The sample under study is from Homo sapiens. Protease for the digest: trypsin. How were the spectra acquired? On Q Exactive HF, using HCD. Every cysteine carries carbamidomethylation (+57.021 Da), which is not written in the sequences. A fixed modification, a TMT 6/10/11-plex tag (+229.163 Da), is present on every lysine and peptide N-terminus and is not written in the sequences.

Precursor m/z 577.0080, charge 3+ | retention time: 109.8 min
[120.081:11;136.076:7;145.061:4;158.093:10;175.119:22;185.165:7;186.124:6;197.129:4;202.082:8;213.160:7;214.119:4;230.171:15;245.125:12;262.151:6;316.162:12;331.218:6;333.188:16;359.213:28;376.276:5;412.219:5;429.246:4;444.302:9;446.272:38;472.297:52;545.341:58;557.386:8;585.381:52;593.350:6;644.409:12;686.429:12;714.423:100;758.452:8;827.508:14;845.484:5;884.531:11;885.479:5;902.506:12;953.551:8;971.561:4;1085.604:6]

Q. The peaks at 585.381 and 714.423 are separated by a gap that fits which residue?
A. The gap is 129.042, which matches glutamate (E), residue mass 129.043.

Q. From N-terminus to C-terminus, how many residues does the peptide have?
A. It has 14 residues.

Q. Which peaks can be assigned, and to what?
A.
mz,ion
175.119,y(1) +R
262.151,y(2) +S
333.188,y(3) +A
446.272,y(4) +I
545.341,y(5) +V
644.409,y(6) +V
758.452,y(7) +N
845.484,y(8) +S
902.506,y(9) +G
359.213,b(1) +E
472.297,b(2) +L
585.381,b(3) +L
714.423,b(4) +E
827.508,b(5) +L
884.531,b(6) +G
971.561,b(7) +S
1085.604,b(8) +N
158.093,y(1)-NH3
245.125,y(2)-NH3
316.162,y(3)-NH3
429.246,y(4)-NH3
885.479,y(9)-NH3
953.551,b(7)-H2O
331.218,a(1)
444.302,a(2)
557.386,a(3)
686.429,a(4)
145.061,internal GS
185.165,internal VI-CO
186.124,internal NV-CO
202.082,internal SN
213.160,internal VI
214.119,internal NV
230.171,cleaved tag

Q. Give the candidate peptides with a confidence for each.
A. ELLELGSNVVIASR (confident)

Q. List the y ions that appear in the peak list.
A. y1, y2, y3, y4, y5, y6, y7, y8 and y9.

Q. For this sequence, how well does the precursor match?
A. The calculated m/z equals 577.0068; accordingly, the error equals +2.2 ppm.

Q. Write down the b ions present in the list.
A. b1, b2, b3, b4, b5, b6, b7 and b8.